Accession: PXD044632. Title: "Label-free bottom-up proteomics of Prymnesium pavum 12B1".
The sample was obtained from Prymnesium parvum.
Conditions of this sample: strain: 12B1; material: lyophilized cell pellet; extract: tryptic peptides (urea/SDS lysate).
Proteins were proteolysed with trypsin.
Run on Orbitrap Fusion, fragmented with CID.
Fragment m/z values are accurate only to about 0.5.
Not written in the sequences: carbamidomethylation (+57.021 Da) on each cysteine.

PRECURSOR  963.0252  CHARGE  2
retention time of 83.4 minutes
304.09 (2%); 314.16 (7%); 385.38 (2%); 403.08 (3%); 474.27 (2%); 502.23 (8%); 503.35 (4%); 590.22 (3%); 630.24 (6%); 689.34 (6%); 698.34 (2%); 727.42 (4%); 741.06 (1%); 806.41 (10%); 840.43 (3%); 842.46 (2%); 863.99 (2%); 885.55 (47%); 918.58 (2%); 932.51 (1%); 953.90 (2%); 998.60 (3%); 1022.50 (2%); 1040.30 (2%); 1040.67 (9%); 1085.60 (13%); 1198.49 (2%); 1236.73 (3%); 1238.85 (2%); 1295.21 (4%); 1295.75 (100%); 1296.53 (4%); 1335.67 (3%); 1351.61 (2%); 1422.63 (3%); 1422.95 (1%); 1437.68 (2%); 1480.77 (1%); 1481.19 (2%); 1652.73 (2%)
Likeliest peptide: VVDMGKPISIPVGEGTLGR (very high)
Chemical formula: C84H145N23O26S | Mass error: -4.8 ppm | Intensity explained: 81% | Bonds covered: 9 of 18 | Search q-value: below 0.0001 | Protein: ATP synthase subunit beta (AB1Y20_021215, A0AB34JI36) | Residues: 101-119 | Taxon: Prymnesium parvum | Observed mass: 1924.036 Da | Residues the ladder does not order: V1-D3, M4-G5, P11-V12, G13-E14, G15-R19
Assigned peaks: 1295.75 (y13), 885.55 (y9), 1085.60 (y11), 806.41 (y16^2), 1040.67 (b10), 502.23 (b5), 314.16 (b3), 689.34 (y7), 630.24 (b6), 727.42 (b7), 503.35 (y5), 998.60 (y10), 1236.73 (b12), 840.43 (b8), 1022.50 (b10-H2O), 953.90 (parent-H2O^2), 474.27 (a5)